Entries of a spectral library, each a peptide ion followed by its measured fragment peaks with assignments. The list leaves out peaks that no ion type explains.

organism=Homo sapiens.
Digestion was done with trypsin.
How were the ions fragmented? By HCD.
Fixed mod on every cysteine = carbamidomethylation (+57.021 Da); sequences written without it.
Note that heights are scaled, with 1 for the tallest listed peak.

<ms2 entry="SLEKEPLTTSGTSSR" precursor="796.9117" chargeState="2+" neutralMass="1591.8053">
<mass>173.1290 201.1237 240.1348 258.1455 330.1667 369.1790 371.2303 387.1884 458.2621 468.2837 507.2534 559.3109 569.2939 587.3043 594.2850 632.3319 684.3601 695.3303 696.8506 779.4290 787.9029 788.4018 909.4666 1006.5197 1118.5344 1135.5674 1263.6508</mass>
<relInt>0.10 0.12 0.20 0.10 0.10 0.06 0.02 0.06 0.11 0.10 0.02 0.04 0.16 0.44 0.02 0.13 0.04 0.08 0.06 0.06 0.02 0.02 0.01 1.00 0.02 0.20 0.05</relInt>
<ion>"a2" "b2" "int EK-H2O" "int EK" "b3" "int EKE-H2O" "int LEK" "int EKE" "b4" "int KEPL" "y5" "a5" "b5-H2O" "b5" "y6" "y12++" "b6" "y7" "y13++" "b7-H2O" "parent-H2O++" "parent-NH3++" "y9" "y10" "y11-NH3" "y11" "y12"</ion>
</ms2>
Chance of being right: 0.99

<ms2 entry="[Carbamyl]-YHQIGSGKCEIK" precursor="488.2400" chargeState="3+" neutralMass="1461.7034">
<mass>110.0712 129.1018 130.0858 133.0424 136.0751 147.1121 179.0807 260.1955 266.1235 290.0784 344.1337 419.5499 439.7219 472.1920 482.5665 549.2677 551.2875 551.7827 560.2916 585.2773 628.8213 821.4201 878.4340</mass>
<relInt>0.79 1.00 0.41 0.09 0.53 0.57 0.32 0.46 0.20 0.12 0.22 0.48 0.10 0.27 0.20 0.27 0.21 0.32 0.18 0.11 0.31 0.11 0.25</relInt>
<ion>"imm. H" "y1-H2O" "y1-NH3" "imm. C(cam)" "imm. Y" "y1" "a1" "y2" "int HQ" "int CE" "b2" "y11+++" "y8++" "b3" "parent-NH3+++" "y4" "y10-H2O++" "y10-NH3++" "y10++" "b4" "y11++" "y7" "y8"</ion>
</ms2>
Chance of being right: 0.99

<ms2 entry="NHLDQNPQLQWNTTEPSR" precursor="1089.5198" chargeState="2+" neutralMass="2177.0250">
<mass>110.0710 175.1189 224.1141 235.0825 251.1502 252.1091 342.1775 347.1820 348.1670 359.2036 365.1931 463.1934 480.2198 488.2449 580.2828 589.2950 591.2512 608.2783 690.3397 694.3259 705.2935 722.3211 804.3837 930.4038 947.4298 990.4643 1118.5221 1188.5702 1231.6078 1359.6689 1439.6980 1456.7173 1570.7633 1681.7932 1698.8193 1813.8455 1926.9272</mass>
<relInt>0.07 0.08 0.13 0.33 0.04 1.00 0.06 0.07 0.09 0.40 0.38 0.11 0.25 0.05 0.04 0.08 0.04 0.17 0.07 0.06 0.15 0.30 0.13 0.04 0.06 0.20 0.19 0.05 0.15 0.07 0.05 0.86 0.23 0.07 0.14 0.25 0.18</relInt>
<ion>"imm. H" "y1" "a2" "b2-NH3" "int HL" "b2" "y3-NH3" "b3-H2O" "b3-NH3" "y3" "b3" "b4-NH3" "b4" "y4" "a5" "y5" "b5-NH3" "b5" "y6" "a6" "b6-NH3" "b6" "y7" "b8-NH3" "b8" "y8" "y9" "b10" "y10" "y11" "y12-NH3" "y12" "y13" "y14-NH3" "y14" "y15" "y16"</ion>
</ms2>
Chance of being right: 0.99

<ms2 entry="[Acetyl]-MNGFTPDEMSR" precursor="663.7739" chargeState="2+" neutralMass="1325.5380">
<mass>104.0527 120.0805 144.0759 146.0629 172.0710 174.0575 175.1181 249.1198 288.1000 319.1388 345.1214 367.6580 393.1882 420.1855 522.2324 637.2516 734.3090 835.3561 982.4294 1039.4491</mass>
<relInt>0.09 0.37 0.07 0.17 0.22 0.21 0.07 0.06 0.23 0.11 0.46 0.09 0.07 0.05 0.19 0.10 1.00 0.66 0.17 0.19</relInt>
<ion>"imm. M" "imm. F" "int NG-CO" "a1" "int NG" "b1" "y1" "int FT" "b2" "int NGF" "b3" "y6++" "y3" "int NGFT" "y4" "y5" "y6" "y7" "y8" "y9"</ion>
</ms2>
Chance of being right: 0.99

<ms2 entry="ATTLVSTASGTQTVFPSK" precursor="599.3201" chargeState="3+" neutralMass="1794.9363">
<mass>120.0813 129.1027 130.0867 145.0975 147.1131 155.0819 173.0925 185.0926 187.1446 197.1289 215.1396 216.1341 234.1454 256.1297 313.1873 331.1982 369.2141 387.2244 460.2572 468.2835 478.2673 577.3371 678.3842 789.4190 806.4426 946.4996 964.5132 1033.5334 1051.5442 1104.5739</mass>
<relInt>0.06 0.10 0.07 0.10 0.11 0.06 0.11 0.10 0.20 0.07 0.15 0.07 0.17 0.31 0.12 1.00 0.16 0.07 0.12 0.06 0.58 0.12 0.28 0.09 0.06 0.08 0.05 0.13 0.07 0.05</relInt>
<ion>"imm. F" "y1-H2O" "y1-NH3" "a2" "y1" "b2-H2O" "b2" "int PS" "int TL-CO" "int TL-H2O" "int TL" "y2-H2O" "y2" "b3-H2O" "y3-H2O" "y3" "b4-H2O" "b4" "y4-H2O" "b5-H2O" "y4" "y5" "y6" "y7-NH3" "y7" "y9-H2O" "y9" "y10-H2O" "y10" "y11-H2O"</ion>
</ms2>
Chance of being right: 0.99